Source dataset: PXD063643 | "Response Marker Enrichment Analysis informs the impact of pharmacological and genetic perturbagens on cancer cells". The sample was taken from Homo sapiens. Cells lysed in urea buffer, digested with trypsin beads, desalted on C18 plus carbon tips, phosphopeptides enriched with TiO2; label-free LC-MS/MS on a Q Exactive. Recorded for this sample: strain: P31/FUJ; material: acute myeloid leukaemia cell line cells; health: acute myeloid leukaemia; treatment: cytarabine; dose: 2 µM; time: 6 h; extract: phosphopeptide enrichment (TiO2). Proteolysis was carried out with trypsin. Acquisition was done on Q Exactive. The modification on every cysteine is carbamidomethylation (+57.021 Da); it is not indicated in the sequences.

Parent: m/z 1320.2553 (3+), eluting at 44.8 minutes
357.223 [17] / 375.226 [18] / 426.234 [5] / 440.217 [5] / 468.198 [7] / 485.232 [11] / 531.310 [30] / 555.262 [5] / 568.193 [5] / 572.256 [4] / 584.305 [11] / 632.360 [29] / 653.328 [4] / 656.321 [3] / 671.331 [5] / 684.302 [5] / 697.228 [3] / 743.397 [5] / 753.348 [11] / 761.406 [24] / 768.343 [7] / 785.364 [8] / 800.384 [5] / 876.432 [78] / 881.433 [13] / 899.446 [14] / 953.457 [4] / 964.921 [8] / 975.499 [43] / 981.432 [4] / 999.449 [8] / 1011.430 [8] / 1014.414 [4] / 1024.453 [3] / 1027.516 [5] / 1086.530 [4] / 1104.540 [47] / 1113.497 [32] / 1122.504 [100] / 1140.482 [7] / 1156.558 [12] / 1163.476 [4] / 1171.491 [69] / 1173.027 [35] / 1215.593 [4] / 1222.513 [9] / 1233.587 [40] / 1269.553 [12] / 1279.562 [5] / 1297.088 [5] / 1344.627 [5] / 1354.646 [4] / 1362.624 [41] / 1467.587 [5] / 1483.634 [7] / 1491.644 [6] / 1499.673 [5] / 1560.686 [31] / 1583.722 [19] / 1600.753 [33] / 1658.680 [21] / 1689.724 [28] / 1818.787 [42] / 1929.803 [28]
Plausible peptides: {"NYLHQWMCHPDQNDVIQARKAY(+79.97)DLQSDNVYR with an M+1 precursor": 0.40, "another sequence or form": 0.60}
Fragment ions:
y9++ 555.262
b5 656.321
b10++ 684.302
y6 753.348
y22++ 1344.627